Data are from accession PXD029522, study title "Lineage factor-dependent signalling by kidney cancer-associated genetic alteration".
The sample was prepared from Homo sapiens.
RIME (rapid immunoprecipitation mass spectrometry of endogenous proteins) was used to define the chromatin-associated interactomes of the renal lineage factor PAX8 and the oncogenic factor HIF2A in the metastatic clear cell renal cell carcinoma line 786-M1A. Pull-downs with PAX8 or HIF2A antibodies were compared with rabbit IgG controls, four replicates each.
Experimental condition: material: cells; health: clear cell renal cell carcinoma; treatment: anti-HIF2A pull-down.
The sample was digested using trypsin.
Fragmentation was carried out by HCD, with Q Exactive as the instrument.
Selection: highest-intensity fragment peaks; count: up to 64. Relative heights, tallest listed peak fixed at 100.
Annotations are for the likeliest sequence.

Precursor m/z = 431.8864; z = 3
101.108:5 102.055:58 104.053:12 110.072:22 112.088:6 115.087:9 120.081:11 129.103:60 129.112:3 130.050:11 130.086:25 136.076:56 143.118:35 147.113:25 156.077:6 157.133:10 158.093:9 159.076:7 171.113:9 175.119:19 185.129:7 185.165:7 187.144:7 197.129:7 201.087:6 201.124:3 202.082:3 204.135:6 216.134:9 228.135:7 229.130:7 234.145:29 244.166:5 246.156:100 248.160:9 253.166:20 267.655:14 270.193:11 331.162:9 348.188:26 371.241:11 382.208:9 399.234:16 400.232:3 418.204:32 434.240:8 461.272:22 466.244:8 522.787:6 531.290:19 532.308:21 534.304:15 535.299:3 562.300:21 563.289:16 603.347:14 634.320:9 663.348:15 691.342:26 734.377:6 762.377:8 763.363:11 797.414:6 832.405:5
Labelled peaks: 175.119 y1 +R, 418.204 y3 +NE, 531.290 y4 +L, 228.135 b2 +IN, 634.320 b6, 763.363 b7 +E, 158.093 y1-NH3, 102.055 imm(E), 112.088 imm(R-NH3), 120.081 imm(F)
Proposed sequence: INTSAFELNER
P(correct): 90%
Theoretical neutral mass: 1292.6361 Da
Share of listed intensity explained: 18%
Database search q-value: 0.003
Protein match: Titin (TTN, Q8WZ42)
Residues: 32263-32273
Likely also present: LREYEAALNSK (3+, m/z 431.90): 147.113 y1, 234.145 y2, 270.193 b2, 348.188 y3, 399.234 b3, 461.272 y4, 532.308 y5, 562.300 b4, 603.347 y6, 691.342 b5, 762.377 b6